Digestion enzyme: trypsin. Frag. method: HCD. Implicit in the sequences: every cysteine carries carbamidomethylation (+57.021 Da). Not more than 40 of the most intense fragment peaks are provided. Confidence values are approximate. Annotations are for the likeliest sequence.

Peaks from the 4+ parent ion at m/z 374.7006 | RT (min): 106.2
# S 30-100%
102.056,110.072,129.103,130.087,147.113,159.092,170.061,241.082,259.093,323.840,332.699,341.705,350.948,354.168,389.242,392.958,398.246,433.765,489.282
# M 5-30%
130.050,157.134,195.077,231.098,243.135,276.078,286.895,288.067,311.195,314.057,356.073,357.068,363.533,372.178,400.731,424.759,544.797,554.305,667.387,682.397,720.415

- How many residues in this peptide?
  The peptide has 12 residues.

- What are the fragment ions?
  y1 +K	147.11
y5	682.40
y5^2	341.71
y6^2 +I	398.25
y7^2 +A	433.77
b2 +EE	259.09
b3 +L	372.18
y1-H2O	129.10
y1-NH3	130.09
y5-H2O^2	332.70
y6-H2O^2	389.24
y7-H2O^2	424.76
y8-H2O^2	489.28
b2-H2O	241.08
b3-H2O	354.17
a1	102.06
a2	231.10
internal EL	243.14
H immonium	110.07

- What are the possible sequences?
  EELEEAIERIHK
Match confidence: near certain
Alternatives: none close